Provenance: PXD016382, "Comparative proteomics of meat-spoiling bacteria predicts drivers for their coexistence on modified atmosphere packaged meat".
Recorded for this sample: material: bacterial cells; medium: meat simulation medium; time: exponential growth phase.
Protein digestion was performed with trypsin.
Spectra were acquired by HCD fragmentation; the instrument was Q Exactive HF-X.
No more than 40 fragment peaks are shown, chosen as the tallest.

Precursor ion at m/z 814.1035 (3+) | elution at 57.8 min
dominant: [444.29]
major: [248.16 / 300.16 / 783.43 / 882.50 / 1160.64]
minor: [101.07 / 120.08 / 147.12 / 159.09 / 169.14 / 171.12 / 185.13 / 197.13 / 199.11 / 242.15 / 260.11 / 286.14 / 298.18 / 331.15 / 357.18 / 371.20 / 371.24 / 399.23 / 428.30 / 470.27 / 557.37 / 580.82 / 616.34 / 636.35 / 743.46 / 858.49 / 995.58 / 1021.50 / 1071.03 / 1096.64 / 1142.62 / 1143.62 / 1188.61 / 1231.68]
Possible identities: {"AVHTLNFVLQESDQDWLPVTK": "99%"}
Modified residues: none; Formula: C111H170N28O34; Monoisotopic mass: 2439.2434 Da; Share of listed intensity explained: 60%; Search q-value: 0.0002; Protein match: 2,3-bisphosphoglycerate-dependent phosphoglycerate mutase (gpmA, A0A1D2LKI9); Protein positions: 60-80; Measured neutral mass: 2439.289 Da
Marked peaks:
101.07 → imm. Q
120.08 → imm. F
147.12 → y1+
159.09 → imm. W
169.14 → int(PV-CO)
171.12 → b2+
197.13 → int(PV)
242.15 → int(LQ)
248.16 → y2+
298.18 → int(PVT)
371.20 → int(LQE)
444.29 → y4+
470.27 → int(VLQE)
557.37 → y5+
636.35 → b6+
743.46 → y6+
783.43 → b7+
858.49 → y7+
882.50 → b8+
995.58 → b9+
1188.61 → y10+